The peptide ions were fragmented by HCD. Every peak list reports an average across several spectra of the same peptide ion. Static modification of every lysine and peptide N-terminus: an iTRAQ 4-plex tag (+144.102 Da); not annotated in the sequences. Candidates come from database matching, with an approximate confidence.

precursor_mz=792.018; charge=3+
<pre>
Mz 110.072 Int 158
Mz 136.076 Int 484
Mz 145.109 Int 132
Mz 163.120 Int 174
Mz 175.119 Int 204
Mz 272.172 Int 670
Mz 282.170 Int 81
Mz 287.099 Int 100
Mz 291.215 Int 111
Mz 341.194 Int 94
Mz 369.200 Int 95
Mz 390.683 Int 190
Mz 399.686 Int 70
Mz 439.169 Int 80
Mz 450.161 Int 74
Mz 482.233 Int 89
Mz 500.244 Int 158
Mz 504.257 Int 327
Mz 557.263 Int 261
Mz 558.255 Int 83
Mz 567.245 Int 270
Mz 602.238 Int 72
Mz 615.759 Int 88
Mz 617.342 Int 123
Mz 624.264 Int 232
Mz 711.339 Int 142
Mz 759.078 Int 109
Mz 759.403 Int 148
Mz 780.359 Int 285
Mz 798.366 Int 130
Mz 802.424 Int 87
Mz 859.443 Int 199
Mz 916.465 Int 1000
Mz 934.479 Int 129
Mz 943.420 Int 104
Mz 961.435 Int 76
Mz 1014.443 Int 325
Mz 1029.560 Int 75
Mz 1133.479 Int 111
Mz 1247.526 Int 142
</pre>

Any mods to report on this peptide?
Yes. What should be reported: phosphorylation on S19.

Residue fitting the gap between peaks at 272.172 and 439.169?
Taking the difference yields 166.997, in agreement with serine (S) with phosphorylation, residue mass 166.998.

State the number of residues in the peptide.
Residues: 21.

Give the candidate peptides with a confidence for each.
- HSMGPGSYGDNIGGGQIYS(ph)PR, high

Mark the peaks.
- immonium H, 110.072
- immonium Y, 136.076
- cleaved tag, 145.109
- y1, 175.119
- y2, 272.172
- b1, 282.170
- internal GDN, 287.099
- b2, 369.200
- b7-H2O^2+, 390.683
- b7^2+, 399.686
- y3, 439.169
- internal YGDN, 450.161
- b3-H2O, 482.233
- b3, 500.244
- y4-H3PO4, 504.257
- b4, 557.263
- b10^2+, 567.245
- y4, 602.238
- b11-NH3^2+, 615.759
- y5-H3PO4, 617.342
- b11^2+, 624.264
- b6, 711.339
- b7-H2O, 780.359
- b7, 798.366
- y7-H3PO4, 802.424
- y8-H3PO4, 859.443
- y9-H3PO4, 916.465
- b8-H2O, 943.420
- b8, 961.435
- y9, 1014.443
- y10-H3PO4, 1029.560
- b10, 1133.479
- b11, 1247.526

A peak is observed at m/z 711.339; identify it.
The annotation at m/z 711.339 is b6, which stands for the first 6 residues (HSMGPG), charge 1+.

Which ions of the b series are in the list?
b1, b2, b3, b4, b6, b7, b8, b10 and b11.

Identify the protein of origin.
Pre-B-cell leukemia transcription factor 2 (Pbx2, O35984), residues 377 to 397.